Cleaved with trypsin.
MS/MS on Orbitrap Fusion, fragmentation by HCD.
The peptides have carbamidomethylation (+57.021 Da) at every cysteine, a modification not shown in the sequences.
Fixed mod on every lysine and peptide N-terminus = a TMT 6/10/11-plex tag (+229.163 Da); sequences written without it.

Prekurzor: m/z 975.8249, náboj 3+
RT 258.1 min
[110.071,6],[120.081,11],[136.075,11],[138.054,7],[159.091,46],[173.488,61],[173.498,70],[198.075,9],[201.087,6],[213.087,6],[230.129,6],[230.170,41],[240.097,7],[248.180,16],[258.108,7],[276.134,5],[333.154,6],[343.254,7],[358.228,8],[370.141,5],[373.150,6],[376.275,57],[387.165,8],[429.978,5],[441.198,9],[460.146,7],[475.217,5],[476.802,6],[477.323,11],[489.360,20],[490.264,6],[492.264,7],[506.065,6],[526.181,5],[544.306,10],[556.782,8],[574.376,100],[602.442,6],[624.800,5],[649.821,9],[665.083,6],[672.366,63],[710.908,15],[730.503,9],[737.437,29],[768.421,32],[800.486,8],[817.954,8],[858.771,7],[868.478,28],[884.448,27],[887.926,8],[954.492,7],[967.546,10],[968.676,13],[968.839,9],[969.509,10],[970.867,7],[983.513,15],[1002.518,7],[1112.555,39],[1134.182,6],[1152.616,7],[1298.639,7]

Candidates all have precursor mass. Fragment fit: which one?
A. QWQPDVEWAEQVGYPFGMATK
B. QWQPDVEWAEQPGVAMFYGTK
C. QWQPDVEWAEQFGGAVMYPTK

C
b and y ions matched to peaks: 9 for A, 9 for B and 13 for C.

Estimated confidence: 99%
Peak identities: Imm-F at 120.081 | Imm-Y at 136.075 | Imm-W at 159.091 | int. AE at 201.087 | int. PD at 213.087 | cleaved tag at 230.170 | int. EQ-H2O at 240.097 | int. EQ at 258.108 | int. QF at 276.134 | int. QFG at 333.154 | b1 at 358.228 | y1 at 376.275 | int. EWA at 387.165 | int. PDVE at 441.198 | y2 at 477.323 | b2 at 544.306 | y3 at 574.376 | b3 at 672.366 | y4 at 737.437 | y5 at 868.478 | b5 at 884.448 | y6 at 967.546 | b6 at 983.513 | b7 at 1112.555 | b8 at 1298.639